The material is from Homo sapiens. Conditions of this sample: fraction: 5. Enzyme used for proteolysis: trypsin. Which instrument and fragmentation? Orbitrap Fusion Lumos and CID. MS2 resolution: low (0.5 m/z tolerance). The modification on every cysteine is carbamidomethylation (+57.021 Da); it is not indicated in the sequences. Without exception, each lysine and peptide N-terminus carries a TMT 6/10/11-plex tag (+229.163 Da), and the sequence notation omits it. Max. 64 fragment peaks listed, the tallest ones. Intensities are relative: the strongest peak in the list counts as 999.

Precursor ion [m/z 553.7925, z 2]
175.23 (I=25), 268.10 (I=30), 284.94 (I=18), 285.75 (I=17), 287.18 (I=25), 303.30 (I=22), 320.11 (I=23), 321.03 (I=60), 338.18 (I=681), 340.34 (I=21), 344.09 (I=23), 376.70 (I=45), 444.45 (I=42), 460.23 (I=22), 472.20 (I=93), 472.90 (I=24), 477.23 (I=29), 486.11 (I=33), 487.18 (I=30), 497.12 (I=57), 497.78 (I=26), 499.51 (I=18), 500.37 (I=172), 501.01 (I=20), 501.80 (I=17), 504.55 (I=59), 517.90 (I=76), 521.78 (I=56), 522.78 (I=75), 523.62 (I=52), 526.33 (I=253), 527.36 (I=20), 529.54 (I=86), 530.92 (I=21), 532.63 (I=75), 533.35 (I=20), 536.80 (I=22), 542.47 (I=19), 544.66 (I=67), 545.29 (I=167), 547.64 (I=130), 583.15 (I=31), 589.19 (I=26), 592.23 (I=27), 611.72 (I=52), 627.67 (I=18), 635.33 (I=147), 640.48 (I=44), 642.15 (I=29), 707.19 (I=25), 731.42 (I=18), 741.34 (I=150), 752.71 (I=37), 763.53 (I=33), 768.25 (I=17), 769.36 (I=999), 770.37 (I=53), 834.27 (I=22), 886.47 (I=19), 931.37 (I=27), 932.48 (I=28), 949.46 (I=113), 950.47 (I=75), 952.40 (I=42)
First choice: NQPAEYR
Probability: 85%
Close rivals: something unlisted (prob. 15%)
PTMs: only the fixed ones; Chemical formula: C45[13C]4H76N13[15N]O15; Calculated mass: 1105.5719 Da; Error: -1.3 ppm; Matched intensity: 46%; Source protein: Cytoplasmic dynein 2 heavy chain 1 (DYNC2H1, Q8NCM8); Residues: 2132-2138; Organism: Homo sapiens; Neutral mass: 1105.570 Da; Stretches of unproven order: N1-Q2, P3-A4
Annotated peaks:
175.23	y1
338.18	y2
635.33	y5
472.20	b2
640.48	b4
769.36	b5
932.48	b6
741.34	a5
770.37	b5 iso1